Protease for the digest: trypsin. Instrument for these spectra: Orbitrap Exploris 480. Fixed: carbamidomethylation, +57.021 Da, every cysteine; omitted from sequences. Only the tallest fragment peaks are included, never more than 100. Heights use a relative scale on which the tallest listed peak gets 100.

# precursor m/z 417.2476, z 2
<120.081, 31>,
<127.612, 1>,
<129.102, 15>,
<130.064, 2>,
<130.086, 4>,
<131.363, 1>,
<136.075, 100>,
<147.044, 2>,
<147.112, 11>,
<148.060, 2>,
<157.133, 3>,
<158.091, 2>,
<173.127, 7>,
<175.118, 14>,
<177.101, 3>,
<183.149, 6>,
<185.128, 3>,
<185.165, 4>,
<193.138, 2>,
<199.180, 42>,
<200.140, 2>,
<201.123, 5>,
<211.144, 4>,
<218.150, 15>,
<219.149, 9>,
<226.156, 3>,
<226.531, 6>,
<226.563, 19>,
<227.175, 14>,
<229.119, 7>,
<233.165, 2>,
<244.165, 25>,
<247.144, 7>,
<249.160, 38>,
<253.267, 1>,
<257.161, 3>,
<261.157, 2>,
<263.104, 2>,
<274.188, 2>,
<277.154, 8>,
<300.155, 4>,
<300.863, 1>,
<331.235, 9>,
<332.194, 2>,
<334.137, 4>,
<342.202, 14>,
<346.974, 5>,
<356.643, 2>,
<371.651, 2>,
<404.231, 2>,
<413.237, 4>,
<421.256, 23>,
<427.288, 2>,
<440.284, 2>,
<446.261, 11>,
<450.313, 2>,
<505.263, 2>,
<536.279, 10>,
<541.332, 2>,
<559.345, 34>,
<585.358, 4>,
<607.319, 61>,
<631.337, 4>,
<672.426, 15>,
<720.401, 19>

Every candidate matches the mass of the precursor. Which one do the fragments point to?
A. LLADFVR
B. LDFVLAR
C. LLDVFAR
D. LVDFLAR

Option A.

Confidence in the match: confident, 99%
Fragment ions: 607.319 [y5], 199.180 [a2], 120.081 [immonium F], 421.256 [y3], 720.401 [y6], 227.175 [b2], 175.118 [y1], 536.279 [y4], 334.137 [internal ADF], 413.237 [b4], 300.155 [internal LAD], 257.161 [y2-NH3], 404.231 [y3-NH3], 274.188 [y2], 158.091 [y1-NH3]